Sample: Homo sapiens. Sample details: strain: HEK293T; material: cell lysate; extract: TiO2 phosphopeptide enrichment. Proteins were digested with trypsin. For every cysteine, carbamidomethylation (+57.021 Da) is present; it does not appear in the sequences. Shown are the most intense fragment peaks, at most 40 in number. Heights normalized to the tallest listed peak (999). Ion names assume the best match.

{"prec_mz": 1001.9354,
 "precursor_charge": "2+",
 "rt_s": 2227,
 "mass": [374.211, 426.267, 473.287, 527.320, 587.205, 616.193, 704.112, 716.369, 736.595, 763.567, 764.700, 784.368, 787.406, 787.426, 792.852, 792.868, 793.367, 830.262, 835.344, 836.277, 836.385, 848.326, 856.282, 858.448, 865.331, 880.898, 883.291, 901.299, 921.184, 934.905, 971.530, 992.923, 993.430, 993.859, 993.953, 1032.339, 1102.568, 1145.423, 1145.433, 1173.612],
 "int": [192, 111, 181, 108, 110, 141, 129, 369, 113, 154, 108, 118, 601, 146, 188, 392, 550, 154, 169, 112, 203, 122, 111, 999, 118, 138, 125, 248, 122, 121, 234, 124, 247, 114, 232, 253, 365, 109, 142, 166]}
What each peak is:
374.21,y3
473.29,y4
716.37,y6
787.41,y7
858.45,y8
971.53,y9
1102.57,y10
1173.61,y11
792.87,y14++
836.39,y15++
830.26,b7
901.30,b8
1032.34,b9
1145.42,b10
883.29,b8-H2O
992.92,parent-H2O++
993.43,parent-NH3++
793.37,y14++ isotope
Proposed peptides: {"DESSPY(+79.97)AAMLAAQDVAQR": "99%"}
Modified residues: phosphorylation on Y6 | Monoisotopic mass: 2001.8503 Da | Mass error: +3.0 ppm | Backbone bonds with an ion: 10 of 17 | Source protein: Small ribosomal subunit protein uS11 (RPS14, P62263) | Location: 67-84 | Organism: Homo sapiens | Measured neutral mass: 2001.856 Da | Order not fixed by the main ion series: D1-S3, P5-A7, Q13-D14, A16-R18